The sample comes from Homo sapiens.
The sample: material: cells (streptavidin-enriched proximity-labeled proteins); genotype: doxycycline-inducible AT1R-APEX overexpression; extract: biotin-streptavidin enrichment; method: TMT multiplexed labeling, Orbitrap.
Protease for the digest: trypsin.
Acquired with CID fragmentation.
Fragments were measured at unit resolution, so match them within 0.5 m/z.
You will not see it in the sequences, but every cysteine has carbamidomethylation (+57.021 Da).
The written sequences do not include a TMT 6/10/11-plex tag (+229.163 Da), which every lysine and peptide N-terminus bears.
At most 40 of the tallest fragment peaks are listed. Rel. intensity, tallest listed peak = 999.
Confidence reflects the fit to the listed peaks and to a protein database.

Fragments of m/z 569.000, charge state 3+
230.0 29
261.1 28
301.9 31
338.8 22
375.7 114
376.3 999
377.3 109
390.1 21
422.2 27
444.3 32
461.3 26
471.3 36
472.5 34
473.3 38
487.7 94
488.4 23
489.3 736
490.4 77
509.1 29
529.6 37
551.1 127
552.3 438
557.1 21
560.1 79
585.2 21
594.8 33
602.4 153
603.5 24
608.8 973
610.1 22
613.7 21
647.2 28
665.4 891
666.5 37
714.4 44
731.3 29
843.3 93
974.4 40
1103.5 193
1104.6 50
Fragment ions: y1 (376.3), y2 (489.3), y3 (602.4), y4 (731.3), b5 (843.3), b5 2+ (422.2), b6 (974.4), b7 (1103.5), b7 2+ (552.3), b8 2+ (608.8), b9 2+ (665.4), y2-H2O (471.3), a2 (444.3), y1 isotope (377.3), y2 isotope (490.4), y3 isotope (603.5), b7 isotope (1104.6)
Interpretation: ELLEEMEILK, 99%
Modified residues: only the fixed ones | Elemental formula: C71[13C]8H135N13[15N]2O23S | Theoretical neutral mass: 1703.9785 Da | Neutral mass: 1703.978 Da